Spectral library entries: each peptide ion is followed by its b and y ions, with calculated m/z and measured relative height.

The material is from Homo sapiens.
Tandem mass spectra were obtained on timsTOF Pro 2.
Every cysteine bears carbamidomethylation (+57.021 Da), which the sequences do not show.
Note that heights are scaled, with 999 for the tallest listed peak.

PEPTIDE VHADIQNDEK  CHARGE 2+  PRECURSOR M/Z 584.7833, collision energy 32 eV
m=237.135 i=702 (b2)
m=276.155 i=999 (y2)
m=308.172 i=435 (b3)
m=391.182 i=534 (y3)
m=423.199 i=613 (b4)
m=505.225 i=831 (y4)
m=536.283 i=129 (b5)
m=633.284 i=287 (y5)
m=664.341 i=237 (b6)
m=746.368 i=475 (y6)
m=861.395 i=317 (y7)
m=893.411 i=386 (b8)
m=932.432 i=742 (y8)
m=1069.491 i=109 (y9)

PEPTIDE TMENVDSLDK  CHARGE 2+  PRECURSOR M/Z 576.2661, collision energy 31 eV
m=233.095 i=779 (b2)
m=262.140 i=999 (y2)
m=362.138 i=853 (b3)
m=375.224 i=146 (y3)
m=462.256 i=926 (y4)
m=476.181 i=828 (b4)
m=575.249 i=512 (b5)
m=577.283 i=987 (y5)
m=676.351 i=548 (y6)
m=690.276 i=280 (b6)
m=790.394 i=962 (y7)
m=919.437 i=755 (y8)
m=1050.477 i=341 (y9)

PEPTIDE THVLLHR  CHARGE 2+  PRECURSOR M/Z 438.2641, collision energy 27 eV
m=239.114 i=251 (b2)
m=312.178 i=92 (y2)
m=338.182 i=192 (b3)
m=425.262 i=162 (y3)
m=451.266 i=37 (b4)
m=538.346 i=999 (y4)
m=564.350 i=44 (b5)
m=637.414 i=937 (y5)
m=774.473 i=77 (y6)

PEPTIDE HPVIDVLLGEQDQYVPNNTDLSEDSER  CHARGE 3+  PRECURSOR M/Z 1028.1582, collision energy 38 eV
m=391.194 i=279 (y3)
m=506.221 i=156 (y4)
m=537.303 i=298 (b10(2+))
m=601.332 i=337 (b11(2+))
m=635.263 i=71 (y5)
m=658.846 i=253 (b12(2+))
m=661.367 i=324 (b6)
m=688.800 i=999 (y12(2+))
m=722.295 i=409 (y6)
m=722.875 i=357 (b13(2+))
m=738.334 i=460 (y13(2+))
m=774.451 i=149 (b7)
m=804.407 i=480 (b14(2+))
m=819.866 i=337 (y14(2+))
m=835.379 i=389 (y7)
m=853.941 i=519 (b15(2+))
m=887.535 i=272 (b8)
m=941.409 i=318 (y16(2+))
m=944.556 i=253 (b9)
m=950.406 i=169 (y8)
m=1051.454 i=298 (y9)
m=1067.034 i=149 (b19(2+))
m=1073.599 i=84 (b10)
m=1316.684 i=246 (b12)
m=1376.592 i=169 (y12)